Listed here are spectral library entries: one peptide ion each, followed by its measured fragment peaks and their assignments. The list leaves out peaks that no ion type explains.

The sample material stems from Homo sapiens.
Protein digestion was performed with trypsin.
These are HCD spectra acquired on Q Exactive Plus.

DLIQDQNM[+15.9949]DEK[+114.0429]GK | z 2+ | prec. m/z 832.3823
    x=1322.568 i=18 label=y(10)
    x=1305.544 i=20 label=y(10)-NH3
    x=1130.515 i=36 label=y(9)-CH4SO
    x=951.424 i=21 label=y(7)
    x=690.344 i=22 label=y(5)
    x=653.283 i=19 label=y(10)-H2O++ iso1
    x=652.782 i=16 label=y(10)-H2O++
    x=575.320 i=17 label=y(4)
    x=446.274 i=38 label=y(3)
    x=342.202 i=24 label=b(3)
    x=242.151 i=24 label=int IQ
    x=229.119 i=100 label=b(2)
    x=204.135 i=37 label=y(2)
    x=201.123 i=75 label=a(2)
ID confidence: secure